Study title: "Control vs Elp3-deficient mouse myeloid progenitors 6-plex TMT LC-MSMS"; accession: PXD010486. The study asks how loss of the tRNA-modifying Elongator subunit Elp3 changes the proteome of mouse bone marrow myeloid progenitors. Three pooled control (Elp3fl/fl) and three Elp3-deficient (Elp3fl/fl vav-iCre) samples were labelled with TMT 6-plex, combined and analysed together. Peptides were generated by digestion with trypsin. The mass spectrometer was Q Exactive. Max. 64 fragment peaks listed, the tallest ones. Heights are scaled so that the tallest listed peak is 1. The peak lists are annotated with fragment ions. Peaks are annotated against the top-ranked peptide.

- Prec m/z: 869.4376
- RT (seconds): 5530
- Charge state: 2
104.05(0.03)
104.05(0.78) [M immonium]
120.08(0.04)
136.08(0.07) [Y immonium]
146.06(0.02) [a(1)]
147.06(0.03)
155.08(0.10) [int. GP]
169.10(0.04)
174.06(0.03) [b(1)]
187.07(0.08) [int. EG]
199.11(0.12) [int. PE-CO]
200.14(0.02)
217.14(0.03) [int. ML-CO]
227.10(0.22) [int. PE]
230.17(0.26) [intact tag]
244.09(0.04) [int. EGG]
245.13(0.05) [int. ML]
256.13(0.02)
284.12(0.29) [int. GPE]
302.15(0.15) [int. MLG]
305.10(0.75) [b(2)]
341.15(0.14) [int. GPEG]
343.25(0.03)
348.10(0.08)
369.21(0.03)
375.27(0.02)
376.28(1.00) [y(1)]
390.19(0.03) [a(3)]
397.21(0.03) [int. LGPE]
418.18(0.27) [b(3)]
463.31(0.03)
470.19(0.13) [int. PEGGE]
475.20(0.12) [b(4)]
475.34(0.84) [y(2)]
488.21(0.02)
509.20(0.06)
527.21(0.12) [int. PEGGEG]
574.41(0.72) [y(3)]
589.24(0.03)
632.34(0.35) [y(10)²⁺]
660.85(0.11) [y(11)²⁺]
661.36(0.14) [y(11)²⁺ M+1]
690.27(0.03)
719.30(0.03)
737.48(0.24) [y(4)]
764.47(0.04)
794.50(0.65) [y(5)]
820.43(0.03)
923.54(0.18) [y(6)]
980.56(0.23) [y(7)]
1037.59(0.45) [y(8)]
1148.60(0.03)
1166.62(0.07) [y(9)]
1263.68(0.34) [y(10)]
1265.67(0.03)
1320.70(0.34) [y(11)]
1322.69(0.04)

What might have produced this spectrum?
1) [Acetyl]-MMLGPEGGEGYVVK[TMT6plex] (90%)

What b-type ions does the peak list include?
b1, b2, b3 and b4.

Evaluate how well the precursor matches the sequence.
m/z calculated: 869.4413. Resulting error: -4.2 ppm.

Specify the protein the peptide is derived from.
Heterogeneous nuclear ribonucleoprotein F (Hnrnpf, Q9Z2X1), residues 1 to 14.

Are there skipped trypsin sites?
None.